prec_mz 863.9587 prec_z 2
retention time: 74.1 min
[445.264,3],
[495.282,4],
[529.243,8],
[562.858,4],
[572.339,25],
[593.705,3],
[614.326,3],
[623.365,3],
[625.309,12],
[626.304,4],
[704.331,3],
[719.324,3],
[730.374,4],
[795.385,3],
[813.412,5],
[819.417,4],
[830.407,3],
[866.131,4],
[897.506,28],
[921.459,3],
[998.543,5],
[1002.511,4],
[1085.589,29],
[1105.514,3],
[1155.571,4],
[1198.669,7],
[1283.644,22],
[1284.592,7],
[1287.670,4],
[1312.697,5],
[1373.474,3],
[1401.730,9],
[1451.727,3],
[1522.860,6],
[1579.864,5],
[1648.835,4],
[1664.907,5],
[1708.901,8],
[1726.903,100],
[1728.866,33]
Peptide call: M[Oxidation]GPLNISTPVEPVAASK
Confidence in the match: 99%
Formula: C75H127N19O25S
Error: +3.3 ppm
Share of listed intensity explained: 60%
Bond coverage: 8 of 16
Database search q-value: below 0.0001
Observed mass: 1725.903 Da
Residues the ladder does not order: P3-L4, P9-E11, P12-K17
Ion assignments:
572.339  y6
897.506  y9
998.543  y10
1085.589  y11
1198.669  y12
1312.697  y13
1522.860  y15
1579.864  y16
529.243  b5
830.407  b8
1155.571  b11
625.309  b6-NH3
1726.903  p

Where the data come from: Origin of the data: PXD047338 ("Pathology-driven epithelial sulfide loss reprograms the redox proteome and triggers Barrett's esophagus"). The sample was sourced from Homo sapiens. The sample: material: esophageal biopsy. Proteolysis was carried out with trypsin. Instrument of acquisition: timsTOF Pro 2.